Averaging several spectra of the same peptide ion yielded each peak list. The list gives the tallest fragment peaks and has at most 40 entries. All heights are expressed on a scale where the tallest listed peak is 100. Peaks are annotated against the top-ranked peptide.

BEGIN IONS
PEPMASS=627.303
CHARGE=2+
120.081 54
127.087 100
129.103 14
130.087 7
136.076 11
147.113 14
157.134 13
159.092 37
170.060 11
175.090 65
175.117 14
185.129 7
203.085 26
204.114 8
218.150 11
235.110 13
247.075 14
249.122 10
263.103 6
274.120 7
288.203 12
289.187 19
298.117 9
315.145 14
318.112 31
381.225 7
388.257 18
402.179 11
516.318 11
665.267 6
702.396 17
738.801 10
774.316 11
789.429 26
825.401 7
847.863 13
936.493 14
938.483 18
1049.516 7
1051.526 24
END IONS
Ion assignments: 120.081 (imm. F), 129.103 (y(1)-H2O), 130.087 (y(1)-NH3), 147.113 (y(1)), 159.092 (imm. W), 175.090 (a(2)), 203.085 (b(2)), 218.150 (y(2)), 235.110 (internal-FS), 247.075 (internal-MD), 263.103 (internal-DF), 274.120 (internal-SW), 289.187 (y(3)), 315.145 (internal-WQ), 318.112 (b(3)), 388.257 (y(4)), 402.179 (internal-SWQ), 516.318 (y(5)), 702.396 (y(6)), 789.429 (y(7)), 936.493 (y(8)), 1051.526 (y(9))
Ranking: {"AMDFSWQVAAK": "99%"}
Theoretical neutral mass: 1252.5910 Da
Share of listed intensity explained: 62%
Bond coverage: 9 of 10
From protein: Glycogen synthase (glgA, P0A6U8)
Location: 457-467
Protein's organism: Escherichia coli

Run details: The analysed material came from Escherichia coli. The fragments were produced by HCD.